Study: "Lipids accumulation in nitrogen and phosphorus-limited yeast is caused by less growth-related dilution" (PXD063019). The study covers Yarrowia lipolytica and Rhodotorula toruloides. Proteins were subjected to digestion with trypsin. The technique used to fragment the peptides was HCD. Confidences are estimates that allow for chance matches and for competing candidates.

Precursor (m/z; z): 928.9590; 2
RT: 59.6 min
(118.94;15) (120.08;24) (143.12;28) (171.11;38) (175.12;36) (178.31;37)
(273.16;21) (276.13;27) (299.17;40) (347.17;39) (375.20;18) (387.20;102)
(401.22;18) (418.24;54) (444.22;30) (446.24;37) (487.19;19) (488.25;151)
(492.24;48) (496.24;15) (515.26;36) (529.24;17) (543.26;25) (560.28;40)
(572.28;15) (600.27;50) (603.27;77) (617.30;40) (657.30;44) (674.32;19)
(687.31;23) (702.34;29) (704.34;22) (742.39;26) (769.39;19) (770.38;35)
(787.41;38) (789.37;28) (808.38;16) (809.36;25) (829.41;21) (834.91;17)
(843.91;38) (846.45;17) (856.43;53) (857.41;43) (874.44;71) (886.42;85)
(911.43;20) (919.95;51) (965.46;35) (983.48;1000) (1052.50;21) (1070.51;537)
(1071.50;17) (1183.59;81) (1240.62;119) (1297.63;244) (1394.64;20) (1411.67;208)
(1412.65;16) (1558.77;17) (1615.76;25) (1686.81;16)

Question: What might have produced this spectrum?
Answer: AVAGFNGGLSPPSVDTPDR
Posterior probability: 99%

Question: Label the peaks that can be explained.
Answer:
175.12  y1
387.20  y3
488.25  y4
603.27  y5
702.34  y6
789.37  y7
886.42  y8
983.48  y9
492.24  y9^2+
1070.51  y10
1183.59  y11
1240.62  y12
1297.63  y13
1411.67  y14
1615.76  y16
808.38  y16^2+
1686.81  y17
843.91  y17^2+
171.11  b2
299.17  b4
446.24  b5
560.28  b6
617.30  b7
674.32  b8
787.41  b9
874.44  b10
965.46  y9-H2O
1052.50  y10-H2O
1394.64  y14-NH3
543.26  b6-NH3
600.27  b7-NH3
657.30  b8-NH3
769.39  b9-H2O
770.38  b9-NH3
856.43  b10-H2O
857.41  b10-NH3
143.12  a2
418.24  a5
846.45  a10
919.95  parent-H2O^2+
276.13  AGF internal
375.20  VAGF internal
496.24  PPSVD internal
120.08  imm F

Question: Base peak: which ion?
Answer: At m/z 983.48: y9, corresponding to the last 9 residues (PPSVDTPDR), charge 1+.

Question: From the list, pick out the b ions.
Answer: b2, b4, b5, b6, b7, b8, b9 and b10.

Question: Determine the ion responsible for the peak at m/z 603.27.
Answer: m/z 603.27 represents y5, namely the last 5 residues (DTPDR), charge 1+.

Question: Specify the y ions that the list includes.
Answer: y1, y3, y4, y5, y6, y7, y8, y9, y10, y11, y12, y13, y14, y16 and y17.